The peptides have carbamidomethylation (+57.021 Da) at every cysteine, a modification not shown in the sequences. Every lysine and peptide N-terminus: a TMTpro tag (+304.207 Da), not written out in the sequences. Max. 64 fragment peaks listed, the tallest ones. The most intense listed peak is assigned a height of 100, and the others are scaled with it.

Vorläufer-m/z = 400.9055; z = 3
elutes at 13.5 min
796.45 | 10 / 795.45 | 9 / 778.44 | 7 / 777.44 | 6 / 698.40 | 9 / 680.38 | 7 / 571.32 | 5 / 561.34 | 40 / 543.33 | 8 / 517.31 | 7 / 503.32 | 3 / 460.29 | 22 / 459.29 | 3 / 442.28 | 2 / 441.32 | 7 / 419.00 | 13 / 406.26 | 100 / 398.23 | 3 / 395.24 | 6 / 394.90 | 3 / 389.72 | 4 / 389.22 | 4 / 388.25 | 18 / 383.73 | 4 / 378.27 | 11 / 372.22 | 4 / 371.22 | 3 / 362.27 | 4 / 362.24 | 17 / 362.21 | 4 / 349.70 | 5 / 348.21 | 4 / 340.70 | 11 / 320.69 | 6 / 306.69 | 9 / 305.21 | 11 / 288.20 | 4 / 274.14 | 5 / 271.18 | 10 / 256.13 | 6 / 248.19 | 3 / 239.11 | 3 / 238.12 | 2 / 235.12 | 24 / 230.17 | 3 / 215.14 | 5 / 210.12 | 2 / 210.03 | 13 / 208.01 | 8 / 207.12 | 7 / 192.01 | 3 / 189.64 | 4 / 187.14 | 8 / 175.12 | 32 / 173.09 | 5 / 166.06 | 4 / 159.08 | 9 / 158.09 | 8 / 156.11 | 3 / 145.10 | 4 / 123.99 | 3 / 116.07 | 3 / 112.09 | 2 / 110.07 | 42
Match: TPHTATLR
ID confidence: almost certain
Modified residues: only the fixed ones; Formula: C46[13C]7H90N14[15N]2O15; From protein: Glycine--tRNA ligase (Gars1, Q9CZD3)
Explained peaks:
m/z 406.26: b1
m/z 110.07: H immonium
m/z 561.34: y5
m/z 175.12: y1
m/z 235.12: int. PH
m/z 460.29: y4
m/z 378.27: a1
m/z 340.70: y6-18(2+)
m/z 305.21: intact tag
m/z 271.18: y2-17
m/z 698.40: y6
m/z 795.45: y7
m/z 158.09: y1-17
m/z 187.14: int. TL-28
m/z 543.33: y5-18
m/z 680.38: y6-18
m/z 207.12: int. PH-28
m/z 777.44: y7-18
m/z 256.13: int. TAT-18
m/z 320.69: b3(2+)
m/z 215.14: int. TL
m/z 349.70: y6(2+)
m/z 173.09: int. TA
m/z 274.14: int. TAT
m/z 372.22: y3-17
m/z 389.22: y7-18(2+)
m/z 362.21: b4-18(2+)
m/z 145.10: int. TA-28
m/z 288.20: y2
m/z 503.32: b2
m/z 239.11: int. HT
m/z 371.22: b4(2+)
m/z 394.90: precursor-18(3+)
m/z 398.23: y7(2+)
m/z 112.09: R-17 immonium
m/z 442.28: y4-18

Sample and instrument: Species sampled: Mus musculus. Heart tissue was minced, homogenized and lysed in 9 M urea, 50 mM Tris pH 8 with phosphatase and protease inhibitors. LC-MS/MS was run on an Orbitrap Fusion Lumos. Sample conditions: material: heart. Digestion: trypsin. Measured on Orbitrap Fusion Lumos (HCD).